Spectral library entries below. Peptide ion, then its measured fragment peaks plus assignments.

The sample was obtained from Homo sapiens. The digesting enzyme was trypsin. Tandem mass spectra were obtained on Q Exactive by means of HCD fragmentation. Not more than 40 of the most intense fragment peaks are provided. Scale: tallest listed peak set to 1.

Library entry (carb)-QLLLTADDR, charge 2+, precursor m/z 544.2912
BEGIN PEAKS
productMz=172.071 | i=1.000 | label=b1;
productMz=285.155 | i=0.790 | label=b2;
productMz=690.341 | i=0.766 | label=y6;
productMz=577.257 | i=0.569 | label=y5;
productMz=290.146 | i=0.488 | label=y2;
productMz=803.425 | i=0.452 | label=y7;
productMz=916.509 | i=0.340 | label=y8;
productMz=175.119 | i=0.324 | label=y1;
productMz=240.134 | i=0.220;
productMz=144.077 | i=0.212 | label=a1;
productMz=129.102 | i=0.182;
productMz=398.239 | i=0.169 | label=b3;
productMz=476.210 | i=0.144 | label=y4;
productMz=246.181 | i=0.129;
productMz=268.129 | i=0.117 | label=b2-17;
productMz=147.113 | i=0.114;
productMz=353.218 | i=0.112;
productMz=120.081 | i=0.078;
productMz=129.066 | i=0.076;
productMz=130.086 | i=0.069;
productMz=381.213 | i=0.068 | label=b3-17;
productMz=136.076 | i=0.066;
productMz=223.107 | i=0.061;
productMz=215.139 | i=0.060 | label=int LT;
productMz=672.327 | i=0.050 | label=y6-18;
productMz=158.092 | i=0.049 | label=y1-17;
productMz=601.365 | i=0.049;
productMz=405.173 | i=0.048 | label=y3;
productMz=730.406 | i=0.048;
productMz=199.180 | i=0.047;
productMz=157.097 | i=0.047;
productMz=197.128 | i=0.047 | label=int LT-18;
productMz=513.782 | i=0.041;
productMz=187.144 | i=0.040 | label=int LT-28;
productMz=201.123 | i=0.039;
productMz=830.499 | i=0.037;
productMz=214.155 | i=0.037;
productMz=245.077 | i=0.036;
productMz=488.281 | i=0.036;
productMz=173.092 | i=0.034 | label=int TA
END PEAKS
ID confidence: 85%

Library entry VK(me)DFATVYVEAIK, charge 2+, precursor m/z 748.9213
BEGIN PEAKS
productMz=143.118 | i=1.000;
productMz=147.113 | i=0.636 | label=y1;
productMz=136.076 | i=0.508 | label=immonium Y;
productMz=1237.648 | i=0.425 | label=b11;
productMz=938.497 | i=0.411 | label=b8;
productMz=129.102 | i=0.405 | label=y1-18;
productMz=1255.658 | i=0.403 | label=y11;
productMz=130.086 | i=0.384 | label=y1-17;
productMz=699.387 | i=0.358 | label=y12^2;
productMz=199.180 | i=0.291;
productMz=775.435 | i=0.276 | label=b7;
productMz=331.234 | i=0.265 | label=y3;
productMz=260.197 | i=0.254 | label=y2;
productMz=357.213 | i=0.217 | label=b3;
productMz=1095.561 | i=0.211;
productMz=469.752 | i=0.195 | label=b8^2;
productMz=1037.570 | i=0.191 | label=b9;
productMz=1166.606 | i=0.187 | label=b10;
productMz=242.186 | i=0.187 | label=b2;
productMz=1217.658 | i=0.187;
productMz=460.277 | i=0.178 | label=y4;
productMz=201.124 | i=0.158 | label=int TV;
productMz=1140.628 | i=0.157 | label=y10;
productMz=286.140 | i=0.146;
productMz=676.367 | i=0.145 | label=b6;
productMz=227.175 | i=0.145;
productMz=519.287 | i=0.141 | label=b9^2;
productMz=433.207 | i=0.138;
productMz=993.563 | i=0.135 | label=y9;
productMz=739.918 | i=0.134 | label=precursor-18^2;
productMz=229.119 | i=0.129 | label=int VE;
productMz=722.407 | i=0.128 | label=y6;
productMz=787.415 | i=0.128;
productMz=575.320 | i=0.126 | label=b5;
productMz=922.524 | i=0.120 | label=y8;
productMz=120.081 | i=0.117 | label=immonium F;
productMz=1350.735 | i=0.115 | label=b12;
productMz=583.808 | i=0.112 | label=b10^2;
productMz=175.119 | i=0.111;
productMz=272.088 | i=0.100
END PEAKS
ID confidence: 90%